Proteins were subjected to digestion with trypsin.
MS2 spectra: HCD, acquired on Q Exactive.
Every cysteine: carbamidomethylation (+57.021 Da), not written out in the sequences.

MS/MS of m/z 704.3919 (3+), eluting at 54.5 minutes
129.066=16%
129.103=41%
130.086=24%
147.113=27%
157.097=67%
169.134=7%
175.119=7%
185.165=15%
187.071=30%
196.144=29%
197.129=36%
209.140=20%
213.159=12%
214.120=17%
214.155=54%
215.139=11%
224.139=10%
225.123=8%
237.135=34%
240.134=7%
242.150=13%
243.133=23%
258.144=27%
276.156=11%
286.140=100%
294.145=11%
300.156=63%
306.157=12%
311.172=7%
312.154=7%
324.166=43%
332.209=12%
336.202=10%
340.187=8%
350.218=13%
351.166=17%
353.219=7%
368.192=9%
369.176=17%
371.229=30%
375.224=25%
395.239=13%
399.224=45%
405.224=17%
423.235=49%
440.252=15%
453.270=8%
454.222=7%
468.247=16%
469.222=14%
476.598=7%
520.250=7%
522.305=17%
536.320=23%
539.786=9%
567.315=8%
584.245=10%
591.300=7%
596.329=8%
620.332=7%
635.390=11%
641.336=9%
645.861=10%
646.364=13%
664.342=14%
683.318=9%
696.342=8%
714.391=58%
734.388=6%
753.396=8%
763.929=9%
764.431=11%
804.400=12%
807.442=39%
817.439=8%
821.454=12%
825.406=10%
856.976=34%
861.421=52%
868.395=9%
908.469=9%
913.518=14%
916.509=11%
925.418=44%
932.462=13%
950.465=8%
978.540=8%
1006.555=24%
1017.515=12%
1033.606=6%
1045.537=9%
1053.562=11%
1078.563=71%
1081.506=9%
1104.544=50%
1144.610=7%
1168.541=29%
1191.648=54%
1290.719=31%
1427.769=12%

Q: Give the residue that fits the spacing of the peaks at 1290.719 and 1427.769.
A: The two peaks differ by 137.050; this matches histidine (H), residue mass 137.059.

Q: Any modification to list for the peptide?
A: No reportable modification.

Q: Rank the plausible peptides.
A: VGELVSVHVIPRPHTDVEK (high)

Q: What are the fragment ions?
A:
| m/z | ion |
|---|---|
| 147.113 | y_1+ |
| 276.156 | y_2+ |
| 375.224 | y_3+ |
| 591.300 | y_5+ |
| 825.406 | y_7+ |
| 1078.563 | y_9+ |
| 539.786 | y_9++ |
| 1191.648 | y_10+ |
| 596.329 | y_10++ |
| 1290.719 | y_11+ |
| 645.861 | y_11++ |
| 1427.769 | y_12+ |
| 714.391 | y_12++ |
| 763.929 | y_13++ |
| 807.442 | y_14++ |
| 856.976 | y_15++ |
| 913.518 | y_16++ |
| 1006.555 | y_18++ |
| 157.097 | b_2+ |
| 286.140 | b_3+ |
| 399.224 | b_4+ |
| 821.454 | b_8+ |
| 1033.606 | b_10+ |
| 130.086 | y_1-NH3+ |
| 567.315 | b_6-H2O+ |
| 129.103 | a_2+ |
| 258.144 | a_3+ |
| 371.229 | a_4+ |
| 300.156 | int GEL |
| 306.157 | int SVH-H2O |
| 324.166 | int SVH |
| 336.202 | int VHV |
| 350.218 | int HVI |
| 423.235 | int VSVH |
| 646.364 | y_11++ isotope |
| 764.431 | y_13++ isotope |

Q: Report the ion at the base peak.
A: Identity of m/z 286.140: b_3+ - the first 3 residues (VGE), charge 1+.